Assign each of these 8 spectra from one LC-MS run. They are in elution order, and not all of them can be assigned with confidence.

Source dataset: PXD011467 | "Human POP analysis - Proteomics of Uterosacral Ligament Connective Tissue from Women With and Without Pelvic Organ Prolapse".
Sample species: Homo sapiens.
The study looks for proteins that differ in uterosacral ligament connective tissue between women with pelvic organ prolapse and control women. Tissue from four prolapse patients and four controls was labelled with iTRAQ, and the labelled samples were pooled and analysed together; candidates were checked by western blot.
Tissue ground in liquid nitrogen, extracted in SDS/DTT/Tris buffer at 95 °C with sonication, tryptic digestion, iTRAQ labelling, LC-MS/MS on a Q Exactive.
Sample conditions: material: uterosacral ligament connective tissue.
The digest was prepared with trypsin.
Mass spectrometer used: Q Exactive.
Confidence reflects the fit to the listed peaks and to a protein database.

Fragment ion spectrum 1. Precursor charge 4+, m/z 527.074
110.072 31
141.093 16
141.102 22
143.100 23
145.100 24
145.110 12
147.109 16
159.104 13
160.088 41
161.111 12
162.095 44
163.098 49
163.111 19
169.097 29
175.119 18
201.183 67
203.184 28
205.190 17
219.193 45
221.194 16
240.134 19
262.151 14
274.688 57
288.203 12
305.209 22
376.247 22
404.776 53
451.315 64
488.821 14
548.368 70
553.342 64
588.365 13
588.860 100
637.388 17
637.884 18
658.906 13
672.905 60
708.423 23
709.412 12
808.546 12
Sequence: (+304.21)-AK(+304.21)PAEAPAAAAPK(+304.21)
Confidence: 99%
Elemental formula: C74[13C]21H161N24[15N]3O25; Calculated mass: 2104.2773 Da; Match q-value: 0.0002; Precursor neutral mass: 2104.267 Da
Peak assignments: 141.102 int PA-CO | 169.097 int PA | 240.134 int APA | 274.688 y2++ | 305.209 tag ion | 376.247 b1 | 404.776 b2++ | 451.315 y1 | 488.821 b4++ | 548.368 y2 | 553.342 b5++ | 588.860 b6++ | 637.388 b7++ | 637.884 b7++ 13C | 672.905 b8++ | 708.423 b9++ | 808.546 b2

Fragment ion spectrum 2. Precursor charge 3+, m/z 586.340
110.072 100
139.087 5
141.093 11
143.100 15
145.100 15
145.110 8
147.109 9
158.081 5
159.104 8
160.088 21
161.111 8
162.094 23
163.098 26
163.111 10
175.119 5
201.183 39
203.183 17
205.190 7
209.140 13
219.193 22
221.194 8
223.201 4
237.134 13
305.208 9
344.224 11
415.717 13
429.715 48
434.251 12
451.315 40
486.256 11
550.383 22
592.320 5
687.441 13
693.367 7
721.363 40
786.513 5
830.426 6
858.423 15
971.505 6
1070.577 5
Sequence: (+304.21)-ETGEHLVHVK(+304.21)
Confidence: 99%
Elemental formula: C64[13C]14H129N21[15N]2O22; Calculated mass: 1756.0093 Da; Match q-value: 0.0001; Precursor neutral mass: 1755.998 Da
Peak assignments: 110.072 Imm-H | 209.140 int VH-CO | 237.134 int VH | 305.208 tag ion | 344.224 y3++ | 429.715 b5++ | 434.251 b1 | 451.315 y1 | 486.256 b6++ | 550.383 y2 | 592.320 b3 | 687.441 y3 | 693.367 a4 | 721.363 b4 | 786.513 y4 | 830.426 a5 | 858.423 b5 | 971.505 b6 | 1070.577 b7

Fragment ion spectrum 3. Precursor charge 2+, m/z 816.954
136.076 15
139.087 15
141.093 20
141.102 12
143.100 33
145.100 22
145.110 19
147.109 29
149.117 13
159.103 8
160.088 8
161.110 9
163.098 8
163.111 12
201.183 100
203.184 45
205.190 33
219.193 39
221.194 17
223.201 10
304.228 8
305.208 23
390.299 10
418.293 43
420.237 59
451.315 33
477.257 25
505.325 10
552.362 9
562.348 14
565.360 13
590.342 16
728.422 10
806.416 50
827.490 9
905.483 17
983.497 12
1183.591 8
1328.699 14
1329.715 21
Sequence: (+304.21)-DGLTDVYNK(+304.21)
Confidence: 99%
Elemental formula: C58[13C]14H117N17[15N]2O23; Calculated mass: 1631.8980 Da; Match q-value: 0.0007; Precursor neutral mass: 1631.893 Da
Peak assignments: 136.076 Imm-Y | 305.208 tag ion | 420.237 b1 | 451.315 y1 | 477.257 b2 | 562.348 a3 | 565.360 y2 | 590.342 b3 | 728.422 y3 | 806.416 b5 | 827.490 y4 | 905.483 b6

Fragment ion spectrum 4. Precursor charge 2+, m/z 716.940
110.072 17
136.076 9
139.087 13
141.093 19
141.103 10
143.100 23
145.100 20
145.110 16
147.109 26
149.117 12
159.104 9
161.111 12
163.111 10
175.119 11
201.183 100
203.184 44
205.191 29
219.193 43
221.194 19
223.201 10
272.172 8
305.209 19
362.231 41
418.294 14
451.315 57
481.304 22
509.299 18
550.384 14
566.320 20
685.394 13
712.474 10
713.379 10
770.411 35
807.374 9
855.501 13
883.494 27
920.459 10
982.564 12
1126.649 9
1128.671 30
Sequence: (+304.21)-GFGFGLVK(+304.21)
Confidence: 99%
Elemental formula: C55[13C]14H109N15[15N]2O15; Calculated mass: 1431.8699 Da; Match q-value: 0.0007; Precursor neutral mass: 1431.865 Da
Peak assignments: 305.209 tag ion | 362.231 b1 | 451.315 y1 | 481.304 a2 | 509.299 b2 | 550.384 y2 | 566.320 b3 | 770.411 b5 | 855.501 a6 | 883.494 b6 | 982.564 b7

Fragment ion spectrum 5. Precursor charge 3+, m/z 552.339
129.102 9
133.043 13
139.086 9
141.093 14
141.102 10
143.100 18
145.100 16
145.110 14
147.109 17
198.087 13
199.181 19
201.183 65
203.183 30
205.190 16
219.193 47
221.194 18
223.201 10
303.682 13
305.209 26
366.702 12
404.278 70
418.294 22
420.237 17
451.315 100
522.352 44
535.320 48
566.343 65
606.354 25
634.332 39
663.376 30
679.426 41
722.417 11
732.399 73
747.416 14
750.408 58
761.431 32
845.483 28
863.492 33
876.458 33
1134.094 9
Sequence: (+304.21)-VMAGSLLLDK(+304.21)
Confidence: 99%
Elemental formula: C60[13C]14H131N17[15N]2O20S; Calculated mass: 1653.9949 Da; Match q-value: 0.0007; Precursor neutral mass: 1653.995 Da
Peak assignments: 305.209 tag ion | 404.278 b1 | 451.315 y1 | 535.320 b2 | 566.343 y2 | 606.354 b3 | 663.376 b4 | 679.426 y3 | 722.417 a5 | 732.399 b5-H2O | 750.408 b5 | 845.483 b6-H2O | 863.492 b6

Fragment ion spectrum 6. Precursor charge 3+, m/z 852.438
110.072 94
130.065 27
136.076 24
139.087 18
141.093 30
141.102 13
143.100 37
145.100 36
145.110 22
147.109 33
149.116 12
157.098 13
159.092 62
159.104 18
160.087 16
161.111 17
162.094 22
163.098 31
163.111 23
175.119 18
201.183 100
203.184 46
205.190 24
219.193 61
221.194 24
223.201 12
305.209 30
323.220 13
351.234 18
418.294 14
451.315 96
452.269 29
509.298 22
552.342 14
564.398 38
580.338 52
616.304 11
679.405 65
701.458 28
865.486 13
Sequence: (+304.21)-FGAVWTGDNTAEWDHLK(+304.21)
Confidence: 90%
Elemental formula: C103[13C]14H171N29[15N]2O33; Calculated mass: 2554.3066 Da; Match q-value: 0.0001; Precursor neutral mass: 2554.292 Da
Peak assignments: 110.072 Imm-H | 159.092 Imm-W | 351.234 y3++ | 451.315 y1 | 509.298 b2 | 552.342 a3 | 564.398 y2 | 580.338 b3 | 679.405 b4 | 701.458 y3 | 865.486 b5

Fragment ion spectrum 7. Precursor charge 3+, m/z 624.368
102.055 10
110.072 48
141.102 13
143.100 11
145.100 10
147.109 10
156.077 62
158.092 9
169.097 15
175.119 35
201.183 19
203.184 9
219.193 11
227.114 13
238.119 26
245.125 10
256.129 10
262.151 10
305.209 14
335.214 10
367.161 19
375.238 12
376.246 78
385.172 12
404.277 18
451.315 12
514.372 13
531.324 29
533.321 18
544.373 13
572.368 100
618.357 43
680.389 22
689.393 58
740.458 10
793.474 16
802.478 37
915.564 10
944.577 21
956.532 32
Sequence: (+304.21)-APVPASELLASGVLSR
Confidence: 99%
Elemental formula: C76[13C]7H143N22[15N]O25; Calculated mass: 1870.0831 Da; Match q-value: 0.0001; Precursor neutral mass: 1870.082 Da
Peak assignments: 102.055 Imm-E | 141.102 int PA-CO | 158.092 y1-NH3 | 169.097 int PA | 175.119 y1 | 238.119 int PAS-H2O | 245.125 y2-NH3 | 256.129 int PAS | 262.151 y2 | 375.238 y3 | 376.246 b1 | 385.172 int PASE | 531.324 y5 | 544.373 a3 | 572.368 b3 | 618.357 y6 | 689.393 y7 | 740.458 b5 | 802.478 y8 | 915.564 y9 | 956.532 b7

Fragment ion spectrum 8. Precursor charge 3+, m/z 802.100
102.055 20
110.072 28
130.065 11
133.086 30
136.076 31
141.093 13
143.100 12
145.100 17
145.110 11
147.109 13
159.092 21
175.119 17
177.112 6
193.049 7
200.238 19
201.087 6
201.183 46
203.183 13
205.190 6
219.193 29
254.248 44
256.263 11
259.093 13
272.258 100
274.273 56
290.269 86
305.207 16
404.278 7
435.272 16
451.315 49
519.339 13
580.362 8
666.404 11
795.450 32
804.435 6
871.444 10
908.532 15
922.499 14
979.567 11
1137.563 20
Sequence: (+304.21)-DSITTWEILAVSMSDK(+304.21)
Confidence: 60%
Precursor neutral mass: 2403.278 Da
Peak assignments: 102.055 Imm-E | 159.092 Imm-W | 451.315 y1 | 804.435 b5-H2O | 871.444 y5 | 1137.563 b7